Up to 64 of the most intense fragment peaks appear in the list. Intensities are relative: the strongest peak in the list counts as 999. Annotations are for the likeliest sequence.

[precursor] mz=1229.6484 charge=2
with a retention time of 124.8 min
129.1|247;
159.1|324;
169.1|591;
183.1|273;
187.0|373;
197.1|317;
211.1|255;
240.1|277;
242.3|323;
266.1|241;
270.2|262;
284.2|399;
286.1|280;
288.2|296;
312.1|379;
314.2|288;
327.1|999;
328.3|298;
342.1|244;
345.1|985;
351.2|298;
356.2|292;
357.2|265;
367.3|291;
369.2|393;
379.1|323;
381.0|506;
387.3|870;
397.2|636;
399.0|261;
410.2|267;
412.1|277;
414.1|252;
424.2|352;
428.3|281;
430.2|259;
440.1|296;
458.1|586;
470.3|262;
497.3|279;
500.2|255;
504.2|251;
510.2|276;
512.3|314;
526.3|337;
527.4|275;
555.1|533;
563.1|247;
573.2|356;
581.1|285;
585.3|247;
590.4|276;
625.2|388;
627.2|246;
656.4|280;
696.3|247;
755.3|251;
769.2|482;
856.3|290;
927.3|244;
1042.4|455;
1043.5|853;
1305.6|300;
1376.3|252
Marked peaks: y4 414.1, y10 1043.5, y12 +FD 1305.6, b2 +DA 187.0, b3 +T 288.2, b4 +G 345.1, b5 +I 458.1, b6 +D 573.2, b8 +PV 769.2, b9 +S 856.3, y1-H2O 129.1, b4-H2O 327.1, b5-H2O 440.1, b6-H2O 555.1, a2 159.1, a5 430.2
ID: DATGIDPVSLIAFDKVVMTAD[Dehydrated]AVK
Match confidence: unlikely

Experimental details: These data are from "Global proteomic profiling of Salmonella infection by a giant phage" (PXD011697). Organism(s): Salmonella phage SPN3US. Experimental condition: material: cells; medium: M9CA medium with glucose. Digest: trypsin. Note that the instrument was Orbitrap Fusion Lumos. Fragments were measured at unit resolution, so match them within 0.5 m/z.